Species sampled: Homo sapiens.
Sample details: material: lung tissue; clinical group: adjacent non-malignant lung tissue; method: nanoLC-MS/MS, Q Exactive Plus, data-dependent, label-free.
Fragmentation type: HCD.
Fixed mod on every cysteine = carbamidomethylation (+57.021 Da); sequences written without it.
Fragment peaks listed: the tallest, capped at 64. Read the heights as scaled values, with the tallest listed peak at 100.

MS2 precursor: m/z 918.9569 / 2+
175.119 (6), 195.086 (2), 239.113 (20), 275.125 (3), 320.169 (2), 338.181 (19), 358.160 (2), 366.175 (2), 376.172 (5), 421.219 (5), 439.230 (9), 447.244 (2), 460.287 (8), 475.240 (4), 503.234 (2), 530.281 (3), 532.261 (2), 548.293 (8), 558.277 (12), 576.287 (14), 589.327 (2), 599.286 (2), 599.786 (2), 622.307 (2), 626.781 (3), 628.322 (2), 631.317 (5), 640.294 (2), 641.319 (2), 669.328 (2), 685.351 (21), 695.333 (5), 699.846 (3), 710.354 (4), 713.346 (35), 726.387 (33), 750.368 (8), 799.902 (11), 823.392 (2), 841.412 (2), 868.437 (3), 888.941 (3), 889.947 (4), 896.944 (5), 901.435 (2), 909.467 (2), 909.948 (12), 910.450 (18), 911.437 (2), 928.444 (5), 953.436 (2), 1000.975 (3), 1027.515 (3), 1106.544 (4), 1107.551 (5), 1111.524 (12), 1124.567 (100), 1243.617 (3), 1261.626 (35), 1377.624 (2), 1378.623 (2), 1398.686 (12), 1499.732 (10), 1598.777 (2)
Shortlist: {"THVTHHPVSDHEATLR": "confident"}
Theoretical neutral mass: 1835.9027 Da; Neutral mass: 1835.899 Da; Stretches of unproven order: A13-L15
Fragment annotation:
1124.567,y10
713.346,b6
1261.626,y11
726.387,y6
685.351,a6
239.113,b2
338.181,b3
910.450,p-NH3 2+
576.287,b5
909.948,p-H2O 2+
1398.686,y12
1111.524,b10
558.277,b5-H2O
799.902,y14 2+
1499.732,y13
439.230,b4
750.368,y13 2+
548.293,a5
460.287,y4
175.119,y1
631.317,y11 2+
695.333,b6-H2O
376.172,int. THH
421.219,b4-H2O
928.444,y8
475.240,int. HVTH
868.437,y15 2+
275.125,int. HH
1243.617,y11-H2O
1027.515,y9
699.846,y12 2+
841.412,y7
622.307,y11-H2O 2+
909.467,b8
320.169,b3-H2O
1378.623,b12 isotope
1377.624,b12
589.327,y5
358.160,int. THH-H2O